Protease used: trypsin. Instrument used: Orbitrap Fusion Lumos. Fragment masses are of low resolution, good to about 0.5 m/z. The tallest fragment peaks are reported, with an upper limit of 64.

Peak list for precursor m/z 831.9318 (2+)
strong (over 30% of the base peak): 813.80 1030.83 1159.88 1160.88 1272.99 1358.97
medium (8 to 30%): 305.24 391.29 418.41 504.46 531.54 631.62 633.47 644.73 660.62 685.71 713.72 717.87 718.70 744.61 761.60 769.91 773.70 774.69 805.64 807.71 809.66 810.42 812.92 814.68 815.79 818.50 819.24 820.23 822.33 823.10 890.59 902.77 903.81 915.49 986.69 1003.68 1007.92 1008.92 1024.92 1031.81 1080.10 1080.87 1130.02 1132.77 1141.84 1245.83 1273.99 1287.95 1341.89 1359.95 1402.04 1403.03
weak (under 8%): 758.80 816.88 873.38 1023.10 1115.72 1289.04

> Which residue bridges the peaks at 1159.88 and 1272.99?
A difference of 113.11 is observed; it matches leucine or isoleucine (L/I), residue mass 113.08.

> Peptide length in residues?
Length: 14 residues.

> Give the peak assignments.
y_4 418.41 | y_5 +L 531.54 | y_6 +E 660.62 | y_7 +L 773.70 | y_8 +E 902.77 | y_9 +Q 1030.83 | y_10 +E 1159.88 | y_11 +I 1272.99 | y_12 +E 1402.04 | y_13(2+) +N 758.80 | b_3 +FNE 391.29 | b_4 +I 504.46 | b_5 +E 633.47 | b_6 +Q 761.60 | b_7 +E 890.59 | b_8 +L 1003.68 | b_9 +E 1132.77 | b_10 +L 1245.83 | b_11 +L 1358.97 | y_10-18 1141.84 | b_6-17 744.61 | b_8-17 986.69 | b_9-17 1115.72 | b_11-17 1341.89 | parent-18(2+) 823.10 | y_7 13C 774.69 | y_8 13C 903.81 | y_9 13C 1031.81 | y_10 13C 1160.88 | y_11 13C 1273.99 | b_11 13C 1359.95 | y_12 13C 1403.03

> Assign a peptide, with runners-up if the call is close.
FNEIEQELELLGTK
Confidence: 99%